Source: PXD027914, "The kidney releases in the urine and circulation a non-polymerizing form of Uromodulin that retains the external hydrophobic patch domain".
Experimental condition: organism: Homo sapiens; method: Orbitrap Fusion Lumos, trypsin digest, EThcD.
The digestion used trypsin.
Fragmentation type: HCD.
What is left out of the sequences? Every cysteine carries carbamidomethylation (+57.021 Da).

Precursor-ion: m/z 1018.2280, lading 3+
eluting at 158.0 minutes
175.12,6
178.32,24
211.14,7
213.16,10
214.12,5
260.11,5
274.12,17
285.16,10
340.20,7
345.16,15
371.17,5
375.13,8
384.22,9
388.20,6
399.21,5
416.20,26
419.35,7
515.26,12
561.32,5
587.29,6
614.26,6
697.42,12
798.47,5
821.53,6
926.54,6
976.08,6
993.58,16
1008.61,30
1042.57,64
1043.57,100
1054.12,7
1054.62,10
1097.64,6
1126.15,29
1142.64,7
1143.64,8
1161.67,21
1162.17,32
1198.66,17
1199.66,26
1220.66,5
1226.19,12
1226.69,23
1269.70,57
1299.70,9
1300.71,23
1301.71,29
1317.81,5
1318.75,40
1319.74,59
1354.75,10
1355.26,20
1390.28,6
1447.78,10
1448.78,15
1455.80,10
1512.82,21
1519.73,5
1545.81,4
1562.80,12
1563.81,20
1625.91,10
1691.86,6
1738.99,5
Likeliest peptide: AAMAAVSEAGSGVVLLLGHPLDGDVLLAHIR (near certain)
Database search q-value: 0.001; Measured neutral mass: 3051.662 Da
What each peak is:
mz,ion
175.12,y1
821.53,y7
993.58,y9
1318.75,y12
1455.80,y13
1512.82,y14
1625.91,y15
1738.99,y16
926.54,y17^2
976.08,y18^2
1054.12,y20^2
1097.64,y21^2
1126.15,y22^2
1161.67,y23^2
1226.19,y24^2
1269.70,y25^2
1354.75,y27^2
1390.28,y28^2
274.12,b3
345.16,b4
416.20,b5
515.26,b6
1301.71,y12-NH3
388.20,a5
1054.62,y20^2 13C
1162.17,y23^2 13C
1226.69,y24^2 13C
1319.74,y12 13C
1355.26,y27^2 13C
Another precursor seems to contribute: VLMQDFTGVPAVVDLAAMR, charge 2, m/z 1017.03; its peaks: b2 213.16, y5 561.32, b5 587.29, y10 1042.57, y12 1198.66, y13 1299.70